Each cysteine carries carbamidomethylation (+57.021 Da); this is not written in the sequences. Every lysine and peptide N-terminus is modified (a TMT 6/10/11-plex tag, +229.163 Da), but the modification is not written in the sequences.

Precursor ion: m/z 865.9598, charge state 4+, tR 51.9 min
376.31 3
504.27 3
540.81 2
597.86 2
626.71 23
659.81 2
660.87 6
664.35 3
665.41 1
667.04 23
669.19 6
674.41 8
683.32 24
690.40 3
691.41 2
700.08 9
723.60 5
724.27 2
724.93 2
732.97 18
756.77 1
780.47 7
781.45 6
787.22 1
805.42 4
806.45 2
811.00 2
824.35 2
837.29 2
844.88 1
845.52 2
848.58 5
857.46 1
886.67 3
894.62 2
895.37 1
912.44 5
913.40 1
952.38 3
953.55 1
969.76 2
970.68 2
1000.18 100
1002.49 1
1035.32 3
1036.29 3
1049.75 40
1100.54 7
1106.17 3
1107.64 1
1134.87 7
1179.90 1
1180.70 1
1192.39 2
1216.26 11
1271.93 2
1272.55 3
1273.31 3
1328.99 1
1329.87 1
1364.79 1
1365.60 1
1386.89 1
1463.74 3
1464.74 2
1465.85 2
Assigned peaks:
| m/z | ion |
|---|---|
| 376.31 | y1 |
| 626.71 | b9++ |
| 664.35 | b4 |
| 665.41 | b4 isotope |
| 667.04 | y16+++ |
| 683.32 | b10++ |
| 700.08 | y17+++ |
| 723.60 | y4 |
| 780.47 | y12++ |
| 894.62 | y14++ |
| 952.38 | b6 |
| 953.55 | b6 isotope |
| 1463.74 | b11 |
| 1464.74 | b11 isotope |
Suggested sequence: YASICQQNGIVPIVEPEILPDGDHD(-h2o)LK - speculative; alternatively YASICQQNGIVPIVEPEILPD(-h2o)GDHDLK - speculative; alternatively YASICQQNGIVPIVEPEILPDGD(-h2o)HDLK - speculative
These differ only in where the modification sits.
Neutral mass: 3459.810 Da

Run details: The biological source of the sample is Homo sapiens. Sample details: material: cell line lysate. Proteins were subjected to digestion with trypsin. Tandem mass spectra were obtained on Orbitrap Fusion by means of CID fragmentation. Fragment m/z values are accurate only to about 0.5.